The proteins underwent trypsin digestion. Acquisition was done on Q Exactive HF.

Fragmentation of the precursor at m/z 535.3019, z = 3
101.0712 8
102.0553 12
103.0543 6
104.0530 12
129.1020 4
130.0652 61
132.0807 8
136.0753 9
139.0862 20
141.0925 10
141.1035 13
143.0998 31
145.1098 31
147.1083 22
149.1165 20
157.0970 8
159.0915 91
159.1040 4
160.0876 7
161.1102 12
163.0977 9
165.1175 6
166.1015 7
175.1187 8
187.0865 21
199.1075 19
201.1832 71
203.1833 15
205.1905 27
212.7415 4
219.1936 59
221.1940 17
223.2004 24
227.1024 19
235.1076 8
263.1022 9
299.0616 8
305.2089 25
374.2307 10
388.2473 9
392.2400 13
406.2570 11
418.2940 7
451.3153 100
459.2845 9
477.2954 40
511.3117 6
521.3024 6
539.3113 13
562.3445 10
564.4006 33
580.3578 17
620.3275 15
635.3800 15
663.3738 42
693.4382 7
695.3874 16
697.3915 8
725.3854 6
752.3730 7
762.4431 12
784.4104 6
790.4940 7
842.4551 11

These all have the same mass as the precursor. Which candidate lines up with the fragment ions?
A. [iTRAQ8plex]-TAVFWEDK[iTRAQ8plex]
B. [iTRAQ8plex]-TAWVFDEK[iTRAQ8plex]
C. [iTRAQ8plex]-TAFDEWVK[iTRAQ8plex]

Select B ([iTRAQ8plex]-TAWVFDEK[iTRAQ8plex]). Counting the matched b and y ions gives 4 for A, 8 for B and 3 for C.

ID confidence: high, 99%
Ion assignments:
imm(E) 102.0553
imm(W) 159.0915
cleaved tag 305.2089
b1 406.2570
y1 451.3153
b2-H2O 459.2845
b2 477.2954
y2-H2O 562.3445
y2 580.3578
a3 635.3800
b3 663.3738
y3 695.3874
b4 762.4431
y4 842.4551